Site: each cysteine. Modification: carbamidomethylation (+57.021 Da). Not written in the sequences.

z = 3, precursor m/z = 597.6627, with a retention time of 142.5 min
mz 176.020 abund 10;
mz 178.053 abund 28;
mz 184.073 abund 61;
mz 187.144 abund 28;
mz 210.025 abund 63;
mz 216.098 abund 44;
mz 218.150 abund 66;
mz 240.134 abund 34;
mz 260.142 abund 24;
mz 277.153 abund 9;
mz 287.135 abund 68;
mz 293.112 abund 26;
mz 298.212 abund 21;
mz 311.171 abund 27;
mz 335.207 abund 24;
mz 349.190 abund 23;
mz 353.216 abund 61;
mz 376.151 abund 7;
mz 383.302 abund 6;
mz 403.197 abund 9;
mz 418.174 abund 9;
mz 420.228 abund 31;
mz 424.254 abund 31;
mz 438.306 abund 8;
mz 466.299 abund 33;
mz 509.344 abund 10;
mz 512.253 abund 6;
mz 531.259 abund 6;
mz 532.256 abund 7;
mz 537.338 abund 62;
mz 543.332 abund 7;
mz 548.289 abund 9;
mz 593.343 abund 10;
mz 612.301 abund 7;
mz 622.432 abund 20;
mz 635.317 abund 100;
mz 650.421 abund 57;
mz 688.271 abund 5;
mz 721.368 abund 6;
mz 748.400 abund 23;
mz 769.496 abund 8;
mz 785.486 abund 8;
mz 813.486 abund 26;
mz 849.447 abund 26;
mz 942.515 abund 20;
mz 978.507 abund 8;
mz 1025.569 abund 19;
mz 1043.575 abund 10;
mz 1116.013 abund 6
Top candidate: [Gln->pyro-Glu]-QKLLALYETISQAMKA (very strong)
Modified residues: cyclisation to pyroglutamate on the N-terminus
Chemical formula: C81H135N19O24S
Calculated mass: 1789.9648 Da
Mass error: +0.8 ppm
Share of listed intensity explained: 71%
Bonds covered: 13 of 15
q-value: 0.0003
Residues the ladder does not order: Q1-K2, K15-A16
What each peak is:
635.32,y(6)
287.14,int(SQA)
218.15,y(2)
537.34,b(5)
353.22,b(3)
650.42,b(6)
216.10,int(SQ)
240.13,b(2)
466.30,b(4)
420.23,y(4)
813.49,b(7)
293.11,int(YE)
849.45,y(8)
260.14,int(MK)
335.21,b(3)-H2O
748.40,y(7)
349.19,y(3)
298.21,int(LLA)
622.43,a(6)
1025.57,b(9)-H2O
509.34,a(5)
1043.58,b(9)
277.15,int(LY)
548.29,y(5)
403.20,y(4)-NH3
418.17,int(SQAM)
785.49,a(7)
438.31,a(4)
531.26,y(5)-NH3

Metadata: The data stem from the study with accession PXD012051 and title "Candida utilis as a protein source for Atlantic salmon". Species sampled: Salmo salar. Conditions of this sample: material: blood plasma. The digestion used trypsin. Analysis was carried out on Q Exactive.